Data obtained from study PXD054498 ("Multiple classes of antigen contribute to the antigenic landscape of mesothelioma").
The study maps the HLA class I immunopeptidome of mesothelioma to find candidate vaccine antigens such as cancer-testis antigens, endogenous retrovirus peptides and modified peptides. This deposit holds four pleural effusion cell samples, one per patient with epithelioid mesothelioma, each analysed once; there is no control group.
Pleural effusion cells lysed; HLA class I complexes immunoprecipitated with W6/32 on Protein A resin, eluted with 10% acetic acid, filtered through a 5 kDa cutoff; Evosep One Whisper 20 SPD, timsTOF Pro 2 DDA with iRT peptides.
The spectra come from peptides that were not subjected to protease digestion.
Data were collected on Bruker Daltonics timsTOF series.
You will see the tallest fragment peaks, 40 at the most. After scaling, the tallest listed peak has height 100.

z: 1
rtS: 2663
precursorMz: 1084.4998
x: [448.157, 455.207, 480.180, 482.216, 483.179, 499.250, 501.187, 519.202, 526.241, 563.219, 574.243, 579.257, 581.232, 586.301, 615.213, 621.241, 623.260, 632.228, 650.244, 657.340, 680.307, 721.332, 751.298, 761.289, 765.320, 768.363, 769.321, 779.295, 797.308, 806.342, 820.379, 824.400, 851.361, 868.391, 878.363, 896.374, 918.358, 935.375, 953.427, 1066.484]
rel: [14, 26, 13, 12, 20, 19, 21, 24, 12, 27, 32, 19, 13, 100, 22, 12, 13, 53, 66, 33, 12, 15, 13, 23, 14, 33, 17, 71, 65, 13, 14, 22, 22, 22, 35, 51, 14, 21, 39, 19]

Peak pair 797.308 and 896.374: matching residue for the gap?
With a residue mass of 99.068, valine (V) matches the gap of 99.066.

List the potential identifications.
1. SETSGGMFVGL (prob. 0.99)

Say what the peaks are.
[(501.187, "b6-18"), (519.202, "b6"), (632.228, "b7-18"), (650.244, "b7"), (769.321, "a8"), (779.295, "b8-18"), (797.308, "b8"), (868.391, "a9"), (878.363, "b9-18"), (896.374, "b9"), (935.375, "b10-18"), (1066.484, "parent-18")]

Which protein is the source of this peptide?
Transmembrane protein 43 (TMEM43, Q9BTV4), residues 30 to 40.

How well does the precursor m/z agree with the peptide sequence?
Calculation gives m/z 1084.4979, hence an error of +1.7 ppm.

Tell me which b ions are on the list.
b6, b7, b8 and b9.

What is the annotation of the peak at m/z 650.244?
m/z 650.244, ion b7, the first 7 residues (SETSGGM), charge 1+.